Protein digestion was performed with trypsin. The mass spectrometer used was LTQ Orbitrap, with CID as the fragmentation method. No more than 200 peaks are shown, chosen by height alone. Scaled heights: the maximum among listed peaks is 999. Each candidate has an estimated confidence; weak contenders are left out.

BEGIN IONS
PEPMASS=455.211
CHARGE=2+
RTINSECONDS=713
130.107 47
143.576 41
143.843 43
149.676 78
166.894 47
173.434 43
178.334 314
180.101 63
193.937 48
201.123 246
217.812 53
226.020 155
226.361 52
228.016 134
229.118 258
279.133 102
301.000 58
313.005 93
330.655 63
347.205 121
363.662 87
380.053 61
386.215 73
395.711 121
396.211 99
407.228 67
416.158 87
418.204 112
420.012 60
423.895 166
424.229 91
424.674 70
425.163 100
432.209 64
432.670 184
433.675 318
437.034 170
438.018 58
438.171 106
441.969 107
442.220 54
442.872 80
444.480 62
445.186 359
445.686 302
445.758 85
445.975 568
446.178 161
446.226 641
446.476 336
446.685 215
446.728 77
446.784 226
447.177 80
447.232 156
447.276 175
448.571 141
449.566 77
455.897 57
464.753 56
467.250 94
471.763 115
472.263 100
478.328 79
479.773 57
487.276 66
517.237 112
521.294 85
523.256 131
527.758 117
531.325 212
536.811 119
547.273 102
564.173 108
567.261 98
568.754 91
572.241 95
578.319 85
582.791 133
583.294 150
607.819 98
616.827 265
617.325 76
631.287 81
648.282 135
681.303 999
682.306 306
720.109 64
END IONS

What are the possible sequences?
VENC[Carbamidomethyl]KPY
Assignment confidence: 90%
Could also be: none

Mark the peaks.
a2 at 201.123 | b2 at 229.118 | y2 at 279.133 | y3 at 407.228 | y4 at 567.261 | b5 at 631.287 | y5 at 681.303 | y5 isotope at 682.306

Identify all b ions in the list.
b2 and b5.

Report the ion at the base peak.
m/z 681.303 represents y5, namely the last 5 residues (NCKPY), charge 1+.

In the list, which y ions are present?
y2, y3, y4 and y5.

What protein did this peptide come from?
phosphoglycerate mutase (2,3-diphosphoglycerate-dependent) (TMSFP482_03390, A0A5S9C3J0), residues 184 to 190 (not unique: other genes encoding it, 8).